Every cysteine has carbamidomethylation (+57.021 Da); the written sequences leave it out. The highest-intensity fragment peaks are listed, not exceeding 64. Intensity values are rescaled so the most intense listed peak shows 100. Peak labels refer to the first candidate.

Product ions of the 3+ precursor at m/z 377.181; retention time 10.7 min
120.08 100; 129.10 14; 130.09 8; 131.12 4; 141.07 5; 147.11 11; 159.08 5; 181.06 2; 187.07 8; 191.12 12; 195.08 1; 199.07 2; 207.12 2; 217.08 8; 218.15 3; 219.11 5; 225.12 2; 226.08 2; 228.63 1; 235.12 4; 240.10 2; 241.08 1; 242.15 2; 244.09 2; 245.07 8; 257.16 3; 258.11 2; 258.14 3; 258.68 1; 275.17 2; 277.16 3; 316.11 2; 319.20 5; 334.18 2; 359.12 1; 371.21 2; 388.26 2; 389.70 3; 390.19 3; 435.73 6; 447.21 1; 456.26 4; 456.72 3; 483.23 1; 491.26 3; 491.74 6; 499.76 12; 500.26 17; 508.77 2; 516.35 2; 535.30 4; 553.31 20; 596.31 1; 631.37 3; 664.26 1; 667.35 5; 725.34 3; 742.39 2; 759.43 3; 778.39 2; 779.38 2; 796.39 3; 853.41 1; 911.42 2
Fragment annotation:
| m/z | ion |
|---|---|
| 147.11 | y1 |
| 218.15 | y2 |
| 319.20 | y3 |
| 456.26 | y4 |
| 228.63 | y4(2+) |
| 553.31 | y5 |
| 277.16 | y5(2+) |
| 667.35 | y6 |
| 334.18 | y6(2+) |
| 796.39 | y7 |
| 911.42 | y8 |
| 491.74 | y9(2+) |
| 219.11 | b2 |
| 129.10 | y1-H2O |
| 130.09 | y1-NH3 |
| 535.30 | y5-H2O |
| 778.39 | y7-H2O |
| 779.38 | y7-NH3 |
| 389.70 | y7-H2O(2+) |
| 447.21 | y8-H2O(2+) |
| 483.23 | y9-NH3(2+) |
| 191.12 | a2 |
| 159.08 | int AD-CO |
| 187.07 | int AD |
| 207.12 | int PH-CO |
| 217.08 | int DE-CO |
| 226.08 | int EN-H2O |
| 235.12 | int PH |
| 244.09 | int EN |
| 245.07 | int DE |
| 316.11 | int ADE |
| 359.12 | int DEN |
| 120.08 | immonium F |
What it could be: {"FADENPHTAK": "very strong, 99%"}
Modifications: none; Formula: C49H72N14O17; Bond coverage: 9 of 9; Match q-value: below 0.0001; Protein: Splicing factor Cactin (cacn-1, G5EG14); Position in protein: 209-218; Measured neutral mass: 1128.521 Da

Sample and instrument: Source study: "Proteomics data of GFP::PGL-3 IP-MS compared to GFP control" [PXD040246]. Biological source: Caenorhabditis elegans. The sample: material: embryos; treatment: heat stress (26 °C); extract: GFP-Trap immunoprecipitation. For digestion, trypsin was used. Acquisition details: instrument Orbitrap Exploris 480, fragmentation HCD.